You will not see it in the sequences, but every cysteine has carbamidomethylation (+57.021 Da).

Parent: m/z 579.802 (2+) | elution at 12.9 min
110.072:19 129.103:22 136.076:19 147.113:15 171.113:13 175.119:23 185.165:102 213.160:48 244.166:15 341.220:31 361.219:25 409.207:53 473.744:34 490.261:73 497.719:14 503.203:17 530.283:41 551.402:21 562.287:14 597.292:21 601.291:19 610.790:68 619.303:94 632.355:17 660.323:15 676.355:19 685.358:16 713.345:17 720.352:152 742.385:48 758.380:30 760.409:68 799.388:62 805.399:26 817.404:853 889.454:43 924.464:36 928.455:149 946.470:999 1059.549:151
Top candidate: VLEPTEESVR
Confidence: 0.99
Modifications: none | Elemental formula: C49H83N13O19 | Matched intensity: 43% | Source protein: PIN domain-containing protein (PPAR00522_LOCUS3905, A0A7S0YFH1) | Residues the ladder does not order: V1-L2, S8-V9
Fragment assignments: 175.119 y1, 185.165 a2, 213.160 b2, 361.219 y3, 409.207 y7^2, 490.261 y4, 601.291 y5-H2O, 619.303 y5, 720.352 y6, 799.388 y7-H2O, 817.404 y7

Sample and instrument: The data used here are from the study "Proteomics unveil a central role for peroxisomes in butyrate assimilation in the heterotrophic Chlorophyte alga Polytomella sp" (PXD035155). The sample derives from Polytomella sp. SAG 198.80. Sample conditions: strain: SAG 198.80; material: cells; medium: HBP medium with butyrate (1 gC/L); time: exponential growth phase. Digestion protease: trypsin. The mass spectrometer was Q Exactive HF.